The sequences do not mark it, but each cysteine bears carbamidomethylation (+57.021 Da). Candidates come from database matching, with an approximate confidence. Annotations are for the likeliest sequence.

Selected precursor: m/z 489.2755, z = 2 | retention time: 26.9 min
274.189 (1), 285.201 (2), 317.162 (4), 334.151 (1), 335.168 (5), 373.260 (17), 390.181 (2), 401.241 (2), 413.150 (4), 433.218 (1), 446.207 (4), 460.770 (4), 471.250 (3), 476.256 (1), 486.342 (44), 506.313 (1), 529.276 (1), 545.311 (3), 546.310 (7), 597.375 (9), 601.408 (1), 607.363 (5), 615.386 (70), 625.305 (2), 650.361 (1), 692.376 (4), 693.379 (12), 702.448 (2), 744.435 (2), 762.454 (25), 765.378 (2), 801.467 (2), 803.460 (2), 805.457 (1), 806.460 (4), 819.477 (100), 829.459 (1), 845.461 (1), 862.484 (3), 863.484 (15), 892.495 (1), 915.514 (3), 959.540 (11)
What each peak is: 274.189 [y2], 373.260 [y3], 486.342 [y4], 615.386 [y5], 762.454 [y6], 819.477 [y7], 460.770 [y8²⁺], 597.375 [y5-H2O], 801.467 [y7-H2O], 401.241 [y7-H2O²⁺]
Proposed peptides:
1) GTGFELVVR, high, 99%
PTMs: none; Molecular formula: C44H72N12O13; Mass error: +2.3 ppm; Share of listed intensity explained: 71%; Neutral mass: 976.536 Da

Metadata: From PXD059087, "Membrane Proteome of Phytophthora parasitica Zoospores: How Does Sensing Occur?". The sample under study is from Phytophthora nicotianae. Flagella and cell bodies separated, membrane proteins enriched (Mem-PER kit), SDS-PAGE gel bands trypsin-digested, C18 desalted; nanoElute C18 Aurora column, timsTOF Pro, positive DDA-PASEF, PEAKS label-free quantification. Digestion protease: trypsin. Instrument for these spectra: timsTOF Pro.